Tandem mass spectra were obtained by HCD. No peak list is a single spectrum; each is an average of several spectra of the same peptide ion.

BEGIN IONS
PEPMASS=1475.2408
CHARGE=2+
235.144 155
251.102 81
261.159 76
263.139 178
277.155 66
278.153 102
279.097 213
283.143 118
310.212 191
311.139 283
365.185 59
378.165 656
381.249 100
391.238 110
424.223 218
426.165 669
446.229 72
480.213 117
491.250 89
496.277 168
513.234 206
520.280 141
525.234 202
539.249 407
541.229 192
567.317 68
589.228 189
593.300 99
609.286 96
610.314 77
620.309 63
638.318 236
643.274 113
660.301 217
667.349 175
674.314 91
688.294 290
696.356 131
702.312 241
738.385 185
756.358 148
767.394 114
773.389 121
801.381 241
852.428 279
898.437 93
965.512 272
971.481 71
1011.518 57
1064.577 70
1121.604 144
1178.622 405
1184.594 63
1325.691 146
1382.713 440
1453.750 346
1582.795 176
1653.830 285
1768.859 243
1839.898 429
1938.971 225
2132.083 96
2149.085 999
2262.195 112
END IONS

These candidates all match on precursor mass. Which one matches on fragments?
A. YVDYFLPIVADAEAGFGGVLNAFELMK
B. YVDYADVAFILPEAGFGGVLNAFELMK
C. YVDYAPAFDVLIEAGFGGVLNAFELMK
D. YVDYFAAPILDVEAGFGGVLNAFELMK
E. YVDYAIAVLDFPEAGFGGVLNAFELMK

YVDYFLPIVADAEAGFGGVLNAFELMK, option A. The b and y ion matches total 27 for A, 17 for B, 17 for C, 19 for D and 18 for E.

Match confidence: 0.99
Annotated peaks:
2149.085  y21
426.165  internal-DYF
378.165  b3
1382.713  y13
1839.898  y18
539.249  internal-DYFL
1178.622  y11
1453.750  y14
688.294  b5
1653.830  y16
311.139  internal-YF
852.428  y7
965.512  y8
1768.859  y17
801.381  b6
1938.971  y19
424.223  internal-YFL
660.301  a5
279.097  internal-DY
513.234  a4
525.234  internal-VDYF
541.229  b4
310.212  internal-PIV
738.385  y6
263.139  b2
1582.795  y15
667.349  y5
496.277  internal-PIVAD
235.144  a2
1325.691  y12
1121.604  y10
520.280  y4
773.389  a6
283.143  internal-YF-CO
2262.195  y22
391.238  y3
278.153  y2
381.249  internal-PIVA
2132.083  y21-NH3
898.437  b7
251.102  internal-DY-CO
261.159  internal-FL
1064.577  y9
567.317  internal-PIVADA
1011.518  b8